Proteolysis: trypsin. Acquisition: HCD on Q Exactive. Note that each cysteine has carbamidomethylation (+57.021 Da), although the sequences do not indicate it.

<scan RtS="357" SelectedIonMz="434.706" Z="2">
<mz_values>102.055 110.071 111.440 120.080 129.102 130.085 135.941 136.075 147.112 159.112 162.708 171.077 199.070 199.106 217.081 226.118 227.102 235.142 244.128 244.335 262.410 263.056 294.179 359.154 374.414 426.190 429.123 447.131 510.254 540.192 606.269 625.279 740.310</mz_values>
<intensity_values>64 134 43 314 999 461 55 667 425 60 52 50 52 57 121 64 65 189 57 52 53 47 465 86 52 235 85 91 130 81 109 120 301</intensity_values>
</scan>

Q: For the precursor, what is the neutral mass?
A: Computed: 867.397 Da. Method: (m/z − 1.00728) × 2.

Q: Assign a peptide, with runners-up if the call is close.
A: KDDSEFK, 0.99

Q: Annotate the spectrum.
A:
y_1+: 147.112
y_2+: 294.179
y_4+: 510.254
y_5+: 625.279
y_6+: 740.310
b_2+: 244.128
b_3+: 359.154
y_1-H2O+: 129.102
y_1-NH3+: 130.085
b_2-H2O+: 226.118
b_2-NH3+: 227.102
p-NH3++: 426.190
int(SE-H2O): 199.070
int(SE): 217.081
int(DDSE): 447.131
immonium E: 102.055
immonium F: 120.080

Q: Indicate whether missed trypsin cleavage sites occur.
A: After K1; 1 in total.

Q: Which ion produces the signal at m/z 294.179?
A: m/z 294.179 is assigned as y_2+, that is, the last 2 residues (FK), charge 1+.

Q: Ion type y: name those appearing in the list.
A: y1, y2, y4, y5 and y6.